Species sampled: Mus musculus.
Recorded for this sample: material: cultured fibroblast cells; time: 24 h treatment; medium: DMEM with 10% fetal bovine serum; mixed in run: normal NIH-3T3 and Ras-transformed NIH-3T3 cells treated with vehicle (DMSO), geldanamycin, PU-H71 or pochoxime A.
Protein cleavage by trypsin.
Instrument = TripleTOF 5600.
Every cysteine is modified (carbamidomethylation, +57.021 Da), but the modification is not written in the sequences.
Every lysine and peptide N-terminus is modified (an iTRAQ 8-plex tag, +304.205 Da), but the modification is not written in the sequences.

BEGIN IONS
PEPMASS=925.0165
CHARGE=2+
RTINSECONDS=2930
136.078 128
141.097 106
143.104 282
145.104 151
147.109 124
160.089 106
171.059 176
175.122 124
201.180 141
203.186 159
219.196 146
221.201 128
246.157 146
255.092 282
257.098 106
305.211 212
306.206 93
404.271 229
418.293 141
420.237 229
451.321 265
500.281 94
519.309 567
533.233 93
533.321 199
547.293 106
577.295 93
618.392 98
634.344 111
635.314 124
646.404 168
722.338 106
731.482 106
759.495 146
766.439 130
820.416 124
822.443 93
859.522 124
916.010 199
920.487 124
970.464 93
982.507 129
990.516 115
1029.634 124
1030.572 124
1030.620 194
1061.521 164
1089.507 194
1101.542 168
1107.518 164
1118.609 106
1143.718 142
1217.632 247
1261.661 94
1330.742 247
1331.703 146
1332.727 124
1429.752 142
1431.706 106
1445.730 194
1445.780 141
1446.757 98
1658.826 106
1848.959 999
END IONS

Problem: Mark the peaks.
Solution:
- y1 +R, 175.12
- y4 +PFQ, 547.29
- y6 +WS, 820.42
- y8 +AV, 990.52
- y10 +VQ, 1217.63
- y11 +I, 1330.74
- y12 +D, 1445.73
- b2 +VD, 519.31
- b5 +IVQ, 859.52
- b7 +AV, 1029.63
- y9-NH3, 1101.54
- prec-H2O²⁺, 916.01
- whole tag, 305.21

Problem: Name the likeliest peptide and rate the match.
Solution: VDIVQAVWSPFQR
Assignment confidence: 0.99

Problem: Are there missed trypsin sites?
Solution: No site was missed.